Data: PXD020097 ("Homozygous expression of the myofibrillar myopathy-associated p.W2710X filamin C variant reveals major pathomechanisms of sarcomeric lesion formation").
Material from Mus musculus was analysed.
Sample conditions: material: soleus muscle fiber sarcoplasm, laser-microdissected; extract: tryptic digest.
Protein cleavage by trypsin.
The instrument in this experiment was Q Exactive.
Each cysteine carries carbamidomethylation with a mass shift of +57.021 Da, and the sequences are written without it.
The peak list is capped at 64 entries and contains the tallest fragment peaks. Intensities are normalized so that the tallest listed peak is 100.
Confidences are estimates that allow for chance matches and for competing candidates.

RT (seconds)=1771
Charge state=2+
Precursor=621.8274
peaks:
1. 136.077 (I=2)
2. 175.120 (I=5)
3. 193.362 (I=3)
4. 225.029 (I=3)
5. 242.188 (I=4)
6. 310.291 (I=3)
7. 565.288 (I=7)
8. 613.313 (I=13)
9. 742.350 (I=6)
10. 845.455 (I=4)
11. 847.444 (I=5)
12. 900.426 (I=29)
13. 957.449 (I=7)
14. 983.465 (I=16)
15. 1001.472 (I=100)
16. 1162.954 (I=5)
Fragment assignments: 175.120 -> y1 +R; 613.313 -> y4 +YQF; 742.350 -> y5 +E; 900.426 -> y7 +GT; 1001.472 -> y8 +T; 565.288 -> y9(2+) +K; 242.188 -> b2 +LK; 983.465 -> y8-18; 136.077 -> Y immonium
Ranking:
1. LKTGTEYQFR - 99%
Elemental formula: C56H87N15O17
Precursor error: -0.2 ppm
Bonds covered: 6 of 9
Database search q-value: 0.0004
Taxon: Mus musculus
Order not shown by the fragments: G4-T5, Y7-F9